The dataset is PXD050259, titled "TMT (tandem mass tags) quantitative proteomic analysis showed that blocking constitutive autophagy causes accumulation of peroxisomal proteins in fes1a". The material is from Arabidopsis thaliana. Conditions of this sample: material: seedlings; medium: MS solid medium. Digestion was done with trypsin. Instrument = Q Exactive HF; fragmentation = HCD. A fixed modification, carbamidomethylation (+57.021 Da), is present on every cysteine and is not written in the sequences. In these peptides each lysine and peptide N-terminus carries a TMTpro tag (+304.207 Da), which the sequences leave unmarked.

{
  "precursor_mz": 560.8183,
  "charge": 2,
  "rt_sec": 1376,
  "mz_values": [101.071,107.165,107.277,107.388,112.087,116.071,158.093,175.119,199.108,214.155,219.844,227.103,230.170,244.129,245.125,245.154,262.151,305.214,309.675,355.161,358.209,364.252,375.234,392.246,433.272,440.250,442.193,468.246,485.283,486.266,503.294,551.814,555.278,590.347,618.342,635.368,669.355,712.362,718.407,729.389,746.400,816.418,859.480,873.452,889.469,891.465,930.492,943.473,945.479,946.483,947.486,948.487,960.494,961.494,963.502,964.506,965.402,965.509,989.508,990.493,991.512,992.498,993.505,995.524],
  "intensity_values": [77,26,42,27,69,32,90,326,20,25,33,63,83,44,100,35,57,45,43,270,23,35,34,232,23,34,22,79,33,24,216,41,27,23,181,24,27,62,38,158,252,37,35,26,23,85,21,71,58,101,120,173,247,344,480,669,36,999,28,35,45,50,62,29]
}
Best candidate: SPEQISR (0.99)
PTMs: only the fixed ones
Formula: C41[13C]7H82N12[15N]2O16
Calculated monoisotopic mass: 1119.6209 Da
Precursor mass error: +1.0 ppm
Annotated peaks:
y1 175.119
y2 262.151
y3 375.234
y4 503.294
y6 729.389
b1 392.246
b3 618.342
b4 746.400
b5 859.480
y1-NH3 158.093
y2-NH3 245.125
y3-NH3 358.209
y4-H2O 485.283
y4-NH3 486.266
y6-NH3 712.362
a1 364.252
a3 590.347
a4 718.407
p-H2O 2+ 551.814
int PEQ 355.161
int PEQI 468.246
int PEQIS 555.278
immonium Q 101.071
immonium R-NH3 112.087
intact tag 305.214